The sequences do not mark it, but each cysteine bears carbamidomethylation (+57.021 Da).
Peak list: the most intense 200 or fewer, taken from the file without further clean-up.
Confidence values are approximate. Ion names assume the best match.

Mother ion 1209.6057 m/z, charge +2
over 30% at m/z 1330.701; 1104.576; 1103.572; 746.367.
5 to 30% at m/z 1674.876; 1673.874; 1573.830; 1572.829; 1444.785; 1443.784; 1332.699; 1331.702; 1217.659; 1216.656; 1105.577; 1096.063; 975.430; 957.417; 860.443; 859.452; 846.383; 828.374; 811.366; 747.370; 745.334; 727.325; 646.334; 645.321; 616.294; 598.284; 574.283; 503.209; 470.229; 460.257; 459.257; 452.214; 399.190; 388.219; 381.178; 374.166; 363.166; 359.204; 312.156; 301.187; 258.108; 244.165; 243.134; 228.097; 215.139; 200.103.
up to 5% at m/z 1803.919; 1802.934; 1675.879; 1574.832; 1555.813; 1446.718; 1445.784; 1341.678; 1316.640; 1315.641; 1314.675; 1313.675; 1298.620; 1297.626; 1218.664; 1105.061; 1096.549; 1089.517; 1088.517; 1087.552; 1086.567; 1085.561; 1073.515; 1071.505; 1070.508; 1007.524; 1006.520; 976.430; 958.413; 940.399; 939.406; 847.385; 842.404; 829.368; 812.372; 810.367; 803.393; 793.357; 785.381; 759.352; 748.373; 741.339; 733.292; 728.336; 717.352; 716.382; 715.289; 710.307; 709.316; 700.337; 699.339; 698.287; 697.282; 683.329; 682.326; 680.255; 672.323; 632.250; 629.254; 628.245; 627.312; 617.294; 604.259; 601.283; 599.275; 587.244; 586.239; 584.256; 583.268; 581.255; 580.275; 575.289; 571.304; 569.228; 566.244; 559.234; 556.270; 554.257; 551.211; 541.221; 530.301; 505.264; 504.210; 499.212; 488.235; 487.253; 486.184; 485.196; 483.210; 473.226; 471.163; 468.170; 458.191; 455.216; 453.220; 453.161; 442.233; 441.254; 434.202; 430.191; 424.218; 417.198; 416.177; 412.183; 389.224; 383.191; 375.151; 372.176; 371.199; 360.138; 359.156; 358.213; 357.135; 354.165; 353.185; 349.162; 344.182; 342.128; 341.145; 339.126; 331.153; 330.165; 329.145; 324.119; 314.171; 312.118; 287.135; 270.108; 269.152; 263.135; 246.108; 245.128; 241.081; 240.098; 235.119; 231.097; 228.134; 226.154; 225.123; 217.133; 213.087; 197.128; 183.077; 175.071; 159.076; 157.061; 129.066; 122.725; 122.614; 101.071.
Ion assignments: 101.07 (Q immonium), 157.06 (internal-SS-H2O), 159.08 (internal-SA), 175.07 (internal-SS), 200.10 (internal-AQ), 213.09 (internal-ET-H2O), 215.14 (a2), 217.13 (internal-PF-CO), 225.12 (b2-H2O), 226.15 (y2-H2O), 228.10 (internal-SSA-H2O), 228.13 (internal-IN), 231.10 (internal-ET), 240.10 (internal-QE-H2O), 243.13 (b2), 244.17 (y2), 245.13 (internal-PF), 246.11 (internal-SSA), 258.11 (internal-QE), 287.14 (internal-SAQ), 301.19 (y3), 312.16 (b3-H2O), 329.15 (internal-AQE), 330.17 (b3), 341.15 (internal-QET-H2O), 342.13 (internal-ETE-H2O), 344.18 (internal-TEI), 358.21 (internal-LPF), 359.16 (internal-QET), 360.14 (internal-ETE), 374.17 (internal-SSAQ), 388.22 (y4), 389.22 (y4 iso1), 399.19 (b4-H2O), 416.18 (internal-SAQE), 417.20 (b4), 430.19 (internal-AQET), 442.23 (y5-NH3), 459.26 (y5), 460.26 (y5 iso1), 470.23 (b5-H2O), 473.23 (internal-ETEI), 488.24 (b5), 530.30 (internal-PFITA), 556.27 (y6-H2O), 574.28 (y6), 575.29 (y6 iso1), 598.28 (b6-H2O), 616.29 (b6), 617.29 (b6 iso1), 627.31 (y7-H2O), 645.32 (y7), 727.33 (b7-H2O), 745.33 (b7), 746.37 (y8), 747.37 (y8 iso1), 748.37 (y8 iso2), 828.37 (b8-H2O), 846.38 (b8), 847.39 (b8 iso1), 859.45 (y9), 957.42 (b9-H2O), 958.41 (b9-H2O iso1), 975.43 (b9), 976.43 (b9 iso1), 1006.52 (y10), 1007.52 (y10 iso1), 1070.51 (b10-H2O), 1071.51 (b10-H2O iso1), 1085.56 (y11-H2O), 1086.57 (y11-H2O iso1), 1088.52 (b10), 1089.52 (b10 iso1), 1103.57 (y11), 1104.58 (y11 iso1), 1105.58 (y11 iso2), 1216.66 (y12), 1217.66 (y12 iso1), 1218.66 (y12 iso2), 1297.63 (b12-H2O), 1298.62 (b12-H2O iso1), 1313.68 (y13-NH3), 1314.68 (y13-NH3 iso1), 1315.64 (b12), 1316.64 (b12 iso1), 1330.70 (y13), 1331.70 (y13 iso1), 1332.70 (y13 iso2), 1443.78 (y14), 1444.79 (y14 iso1), 1445.78 (y14 iso2), 1555.81 (y15-NH3), 1572.83 (y15), 1573.83 (y15 iso1), 1574.83 (y15 iso2), 1673.87 (y16), 1674.88 (y16 iso1), 1675.88 (y16 iso2)
Top hit: ELSSAQETEINLPFITADASGPK (0.99)
Modifications: none | Chemical formula: C105H168N26O39 | Matched intensity: 73% | Cleavages seen: 20 of 22 | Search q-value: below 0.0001 | Source protein: Chaperone protein DnaK (dnaK, A0AAI8MM49) | Protein positions: 266-288 | Precursor neutral mass: 2417.197 Da | Order taken from the database: E1-L2, P22-K23

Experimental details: Taxon: Helicobacter cinaedi CCUG 18818 = ATCC BAA-847. Sample details: strain: ATCC BAA-847. The digestion used trypsin. Instrument: Q Exactive HF.